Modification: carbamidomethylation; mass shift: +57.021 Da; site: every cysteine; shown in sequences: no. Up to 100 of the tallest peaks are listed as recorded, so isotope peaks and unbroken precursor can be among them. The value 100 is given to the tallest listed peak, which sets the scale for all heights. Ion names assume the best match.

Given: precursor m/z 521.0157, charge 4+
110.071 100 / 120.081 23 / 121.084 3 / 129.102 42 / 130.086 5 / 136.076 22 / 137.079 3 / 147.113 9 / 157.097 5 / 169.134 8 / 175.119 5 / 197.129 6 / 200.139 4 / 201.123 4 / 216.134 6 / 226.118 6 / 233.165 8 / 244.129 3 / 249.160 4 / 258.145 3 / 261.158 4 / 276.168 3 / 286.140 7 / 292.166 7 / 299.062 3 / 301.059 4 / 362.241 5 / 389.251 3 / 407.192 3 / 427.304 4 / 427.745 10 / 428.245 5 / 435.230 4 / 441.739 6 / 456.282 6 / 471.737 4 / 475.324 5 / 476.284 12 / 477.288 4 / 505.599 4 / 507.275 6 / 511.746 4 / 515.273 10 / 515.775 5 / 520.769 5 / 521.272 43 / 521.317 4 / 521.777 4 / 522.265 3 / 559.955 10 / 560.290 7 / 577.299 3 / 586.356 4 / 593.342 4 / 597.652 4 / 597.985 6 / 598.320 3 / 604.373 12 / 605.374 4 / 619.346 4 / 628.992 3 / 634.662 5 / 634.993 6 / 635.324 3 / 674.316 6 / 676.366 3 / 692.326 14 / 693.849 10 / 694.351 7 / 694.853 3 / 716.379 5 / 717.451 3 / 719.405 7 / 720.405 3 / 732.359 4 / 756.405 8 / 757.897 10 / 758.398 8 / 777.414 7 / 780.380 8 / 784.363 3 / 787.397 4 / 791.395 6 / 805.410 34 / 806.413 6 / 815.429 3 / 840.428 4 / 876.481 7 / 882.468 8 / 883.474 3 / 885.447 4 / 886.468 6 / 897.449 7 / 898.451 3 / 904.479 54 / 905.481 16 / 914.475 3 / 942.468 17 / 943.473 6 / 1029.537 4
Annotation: {"175.119": "y1 +R", "276.168": "y2 +T", "389.251": "y3 +I", "476.284": "y4 +S", "604.373": "y5 +K", "719.405": "y6 +D", "882.468": "y7 +Y", "441.739": "y7 2+", "1029.537": "y8 +F", "515.273": "y8 2+", "693.849": "y11 2+ +DEL", "757.897": "y12 2+ +K", "505.599": "y12 3+", "559.955": "y13 3+ +Y", "597.652": "y14 3+ +L", "694.351": "precursor 3+", "407.192": "int YKD", "120.081": "Imm-F", "136.076": "Imm-Y", "121.084": "Imm-F iso1", "137.079": "Imm-Y iso1", "477.288": "y4 iso1", "515.775": "y8 2+ iso1", "560.290": "y13 3+ iso1", "597.985": "y14 3+ iso1", "598.320": "y14 3+ iso2", "605.374": "y5 iso1", "720.405": "y6 iso1", "758.398": "y12 2+ iso1", "883.474": "y7 iso1"}
Top hit: [+42.0106]-M[+15.9949]TLYKDELFYDKSITR (confidence 99%)
PTMs: acetylation on the N-terminus and oxidation on M1 | Chemical formula: C94H145N21O30S | Monoisotopic mass: 2080.0187 Da | Precursor error: +7.2 ppm | Intensity explained: 25% | Bonds covered: 12 of 15 | Order not shown by the fragments: M1-T2, D6-L8

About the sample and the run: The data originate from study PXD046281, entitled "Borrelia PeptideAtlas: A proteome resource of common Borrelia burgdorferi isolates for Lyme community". The sample analysed here came from Borreliella burgdorferi. Recorded for this sample: run type: fraction series; strain: B31-5A4; extract: total proteome, high pH reversed-phase fractionation; fraction: fraction 6.